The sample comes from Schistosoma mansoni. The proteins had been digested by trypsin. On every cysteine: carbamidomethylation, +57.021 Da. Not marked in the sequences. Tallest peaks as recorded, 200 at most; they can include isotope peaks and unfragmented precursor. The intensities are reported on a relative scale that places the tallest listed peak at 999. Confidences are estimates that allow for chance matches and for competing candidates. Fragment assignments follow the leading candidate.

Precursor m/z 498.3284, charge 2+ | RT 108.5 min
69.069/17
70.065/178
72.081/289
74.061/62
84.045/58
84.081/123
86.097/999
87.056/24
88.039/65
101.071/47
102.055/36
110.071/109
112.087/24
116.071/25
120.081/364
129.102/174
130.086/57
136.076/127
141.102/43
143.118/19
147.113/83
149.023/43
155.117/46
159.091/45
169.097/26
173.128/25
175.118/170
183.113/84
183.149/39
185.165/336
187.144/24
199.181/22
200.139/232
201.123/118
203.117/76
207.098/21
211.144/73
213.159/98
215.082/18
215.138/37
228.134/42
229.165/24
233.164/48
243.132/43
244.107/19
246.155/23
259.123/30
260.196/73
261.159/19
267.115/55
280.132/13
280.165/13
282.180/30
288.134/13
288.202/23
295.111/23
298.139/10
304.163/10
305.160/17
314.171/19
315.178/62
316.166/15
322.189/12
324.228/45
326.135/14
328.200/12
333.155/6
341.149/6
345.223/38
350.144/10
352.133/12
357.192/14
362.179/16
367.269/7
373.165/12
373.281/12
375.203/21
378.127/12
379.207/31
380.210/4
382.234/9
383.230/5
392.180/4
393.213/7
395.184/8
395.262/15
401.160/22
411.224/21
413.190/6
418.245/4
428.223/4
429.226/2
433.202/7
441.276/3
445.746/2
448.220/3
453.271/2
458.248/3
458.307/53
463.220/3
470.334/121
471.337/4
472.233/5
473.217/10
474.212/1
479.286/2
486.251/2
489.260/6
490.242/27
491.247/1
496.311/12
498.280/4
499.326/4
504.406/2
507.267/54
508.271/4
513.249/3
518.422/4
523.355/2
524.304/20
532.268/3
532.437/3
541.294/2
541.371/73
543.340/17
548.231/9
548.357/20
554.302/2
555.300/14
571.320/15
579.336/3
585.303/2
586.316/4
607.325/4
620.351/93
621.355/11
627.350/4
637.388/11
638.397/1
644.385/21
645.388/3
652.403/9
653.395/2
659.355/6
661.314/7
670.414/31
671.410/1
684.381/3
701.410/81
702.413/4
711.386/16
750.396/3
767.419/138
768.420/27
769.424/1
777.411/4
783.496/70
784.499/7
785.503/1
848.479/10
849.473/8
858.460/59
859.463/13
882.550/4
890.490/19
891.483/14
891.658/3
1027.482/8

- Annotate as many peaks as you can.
  - 147.113: y1
- 260.196: y2
- 373.281: y3
- 470.334: y4
- 541.371: y5
- 670.414: y6
- 783.496: y7
- 213.159: b2
- 129.102: y1-H2O
- 130.086: y1-NH3
- 652.403: y6-H2O
- 185.165: a2
- 282.180: int. APL
- 298.139: int. EAP
- 314.171: int. LEA
- 324.228: int. PLL
- 395.262: int. APLL
- 411.224: int. LEAP
- 70.065: Imm-P
- 72.081: Imm-V
- 84.045: Imm-E-H2O
- 84.081: Imm-K-NH3
- 86.097: Imm-L/I
- 102.055: Imm-E
- 471.337: y4 isotope
- 784.499: y7 isotope
- 785.503: y7 2nd isotope

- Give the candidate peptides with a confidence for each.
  {"LVLEAPLLK": "99%"}

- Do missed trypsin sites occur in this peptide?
  Zero missed sites.